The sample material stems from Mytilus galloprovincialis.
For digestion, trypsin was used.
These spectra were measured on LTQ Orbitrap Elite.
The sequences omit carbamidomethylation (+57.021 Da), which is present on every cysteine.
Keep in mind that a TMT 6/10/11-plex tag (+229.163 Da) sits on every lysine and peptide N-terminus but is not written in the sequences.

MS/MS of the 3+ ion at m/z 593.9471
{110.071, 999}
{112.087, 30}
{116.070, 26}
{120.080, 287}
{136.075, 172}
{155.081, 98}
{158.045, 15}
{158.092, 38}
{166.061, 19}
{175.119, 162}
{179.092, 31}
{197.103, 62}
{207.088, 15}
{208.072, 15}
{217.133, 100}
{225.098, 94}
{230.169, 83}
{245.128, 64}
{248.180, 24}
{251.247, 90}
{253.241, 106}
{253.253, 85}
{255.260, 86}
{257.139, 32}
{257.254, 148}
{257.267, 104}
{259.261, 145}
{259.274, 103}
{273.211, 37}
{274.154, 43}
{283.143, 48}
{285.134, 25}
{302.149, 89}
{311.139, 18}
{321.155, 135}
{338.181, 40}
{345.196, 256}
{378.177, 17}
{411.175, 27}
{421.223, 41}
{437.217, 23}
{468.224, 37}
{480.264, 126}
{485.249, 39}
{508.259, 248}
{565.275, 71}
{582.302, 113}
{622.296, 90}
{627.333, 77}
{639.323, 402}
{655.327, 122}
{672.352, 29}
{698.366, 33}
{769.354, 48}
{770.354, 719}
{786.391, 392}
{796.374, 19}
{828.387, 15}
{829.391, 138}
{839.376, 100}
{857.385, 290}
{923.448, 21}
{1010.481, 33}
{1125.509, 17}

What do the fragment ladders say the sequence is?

The 3+ precursor at m/z 593.9471 corresponds to a neutral mass of 1778.819 Da.

y-ion ladder, read starting at the C-terminus, from H2O plus a proton (19.018):
y1 175.119: +156.101 = R
y2 338.181: +163.062 = Y
y3 485.249: +147.068 = F
y4 582.302: +97.053 = P
y5 639.323: +57.021 = G
y6 786.391: +147.068 = F
y7 923.448: +137.057 = H
y8 1010.481: +87.033 = S
y9 1125.509: +115.028 = D
Final y -> MH+: 654.32 = a gap, left open

b-ion series, N-terminus onward, starting at 1.007 (a proton):
b1 345.196: +344.189 = D with the terminal +229.16
b2 508.259: +163.063 = Y
b3 655.327: +147.068 = F
b4 770.354: +115.027 = D
b5 857.385: +87.031 = S

The matching peptide is DYFDSHFGPFYR; 1778.826 Da is its calculated mass.

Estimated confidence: 0.99
Identified fragments:
Imm-H 110.071
b4 770.354
y5 639.323
y6 786.391
b5 857.385
Imm-F 120.080
b1 345.196
b2 508.259
Imm-Y 136.075
y1 175.119
a5 829.391
y2-NH3 321.155
a2 480.264
b3 655.327
y4 582.302
b5-H2O 839.376
int. PF-CO 217.133
int. GP 155.081
int. SH 225.098
y5-NH3 622.296
int. FGP 302.149
cleaved tag 230.169
a3 627.333
y4-NH3 565.275
int. PF 245.128
int. SH-CO 197.103
y4-NH3^2+ 283.143
y2 338.181
y3 485.249
y1-NH3 158.092
y3-NH3 468.224
y8 1010.481
int. HF-CO 257.139
Imm-R-NH3 112.087
int. HF 285.134
y7 923.448
int. YF 311.139
y9 1125.509
int. SH-H2O 207.088